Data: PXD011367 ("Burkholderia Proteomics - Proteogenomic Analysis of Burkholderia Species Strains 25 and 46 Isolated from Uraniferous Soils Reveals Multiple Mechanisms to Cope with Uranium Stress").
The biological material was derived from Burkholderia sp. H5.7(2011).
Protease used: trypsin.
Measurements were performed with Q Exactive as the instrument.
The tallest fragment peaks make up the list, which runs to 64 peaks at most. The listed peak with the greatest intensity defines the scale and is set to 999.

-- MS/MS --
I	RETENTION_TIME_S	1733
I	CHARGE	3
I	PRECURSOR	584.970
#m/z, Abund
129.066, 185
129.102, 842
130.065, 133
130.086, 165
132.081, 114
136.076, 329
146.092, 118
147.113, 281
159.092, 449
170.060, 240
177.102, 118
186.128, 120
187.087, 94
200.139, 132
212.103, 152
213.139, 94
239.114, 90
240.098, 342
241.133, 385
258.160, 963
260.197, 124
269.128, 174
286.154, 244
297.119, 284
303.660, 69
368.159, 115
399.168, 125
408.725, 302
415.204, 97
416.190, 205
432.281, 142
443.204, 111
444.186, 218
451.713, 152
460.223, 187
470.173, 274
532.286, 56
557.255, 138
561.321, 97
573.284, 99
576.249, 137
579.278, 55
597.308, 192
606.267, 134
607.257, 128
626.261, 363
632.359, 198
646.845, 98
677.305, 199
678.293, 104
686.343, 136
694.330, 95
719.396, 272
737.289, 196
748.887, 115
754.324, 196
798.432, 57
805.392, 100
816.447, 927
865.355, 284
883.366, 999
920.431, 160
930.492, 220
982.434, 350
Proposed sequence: QQGFYAKNPSAETAIK (very high, 99%)
PTMs: none
Backbone bonds with an ion: 10 of 15
Order taken from the database: G3-F4, Y5-K7, T13-A14
Peak annotations:
129.102  y1-H2O
130.086  y1-NH3
136.076  Y immonium
147.113  y1
239.114  b2-H2O
240.098  b2-NH3
260.197  y2
286.154  a3
297.119  b3-NH3
368.159  int(GFY)
408.725  y8++
432.281  y4
443.204  b4-H2O
444.186  b4-NH3
460.223  b8-H2O++
557.255  int(PSAETA)
561.321  y5
606.267  b5-H2O
607.257  b5-NH3
632.359  y6
646.845  y12++
677.305  b6-H2O
678.293  b6-NH3
719.396  y7
748.887  y14++
798.432  y8-H2O
805.392  b7-H2O
816.447  y8
920.431  b8-NH3
930.492  y9